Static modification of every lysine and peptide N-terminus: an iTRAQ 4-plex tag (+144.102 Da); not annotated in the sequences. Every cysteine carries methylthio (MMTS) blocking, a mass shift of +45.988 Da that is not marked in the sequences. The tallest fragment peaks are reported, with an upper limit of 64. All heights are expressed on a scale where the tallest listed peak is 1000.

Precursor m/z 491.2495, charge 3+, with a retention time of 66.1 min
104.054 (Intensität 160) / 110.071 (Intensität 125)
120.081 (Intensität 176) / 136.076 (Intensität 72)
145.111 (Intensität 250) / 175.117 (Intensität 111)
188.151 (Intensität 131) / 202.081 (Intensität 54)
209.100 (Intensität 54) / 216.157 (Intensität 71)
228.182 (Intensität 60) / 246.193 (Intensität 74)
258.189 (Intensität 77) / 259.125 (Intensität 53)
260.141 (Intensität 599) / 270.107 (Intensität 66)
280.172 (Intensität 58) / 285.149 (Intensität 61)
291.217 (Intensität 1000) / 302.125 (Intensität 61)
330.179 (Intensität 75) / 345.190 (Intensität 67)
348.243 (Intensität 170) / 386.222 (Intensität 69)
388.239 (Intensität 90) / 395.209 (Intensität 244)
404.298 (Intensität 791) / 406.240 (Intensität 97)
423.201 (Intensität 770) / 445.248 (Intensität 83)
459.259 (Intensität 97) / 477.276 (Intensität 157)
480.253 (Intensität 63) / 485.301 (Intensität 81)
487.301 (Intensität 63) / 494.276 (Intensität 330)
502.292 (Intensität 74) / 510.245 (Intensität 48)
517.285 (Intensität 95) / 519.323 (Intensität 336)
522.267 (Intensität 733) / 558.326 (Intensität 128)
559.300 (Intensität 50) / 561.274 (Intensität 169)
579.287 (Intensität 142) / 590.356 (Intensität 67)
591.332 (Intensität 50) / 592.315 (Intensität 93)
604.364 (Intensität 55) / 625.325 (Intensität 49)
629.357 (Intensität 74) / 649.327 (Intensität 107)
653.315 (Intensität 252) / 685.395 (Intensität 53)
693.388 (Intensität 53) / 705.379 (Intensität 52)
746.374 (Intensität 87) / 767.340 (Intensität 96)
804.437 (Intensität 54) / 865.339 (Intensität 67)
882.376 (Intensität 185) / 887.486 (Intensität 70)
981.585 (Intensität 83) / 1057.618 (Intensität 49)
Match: DYVMNDADLK (confident, 99%)
Chemical formula: C58[13C]6H102N14[15N]2O21S
Theoretical neutral mass: 1470.7268 Da
Matched intensity: 59%
Bonds covered: 9 of 9
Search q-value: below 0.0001
Neutral mass: 1470.727 Da
Peak identities: imm(M) 104.054 | imm(Y) 136.076 | b1 260.141 | y1 291.217 | a2 395.209 | y2 404.298 | b2 423.201 | a3 494.276 | y3-17 502.292 | y3 519.323 | b3 522.267 | y4 590.356 | b4 653.315 | y5 705.379 | b5 767.340 | b6-17 865.339 | b6 882.376

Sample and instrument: In terms of species, the sample is from Acidithiobacillus ferrooxidans ATCC 53993. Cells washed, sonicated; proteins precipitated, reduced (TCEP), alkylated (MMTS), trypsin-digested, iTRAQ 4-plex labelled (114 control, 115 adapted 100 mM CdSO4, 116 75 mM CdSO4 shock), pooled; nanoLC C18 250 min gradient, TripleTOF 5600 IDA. Sample conditions: strain: ATCC 53993; material: cells; itraq mix: control (114), adapted to 100 mM CdSO4 (115), 60 min shock in 75 mM CdSO4 (116). Digestion enzyme: trypsin. Instrument: TripleTOF 5600.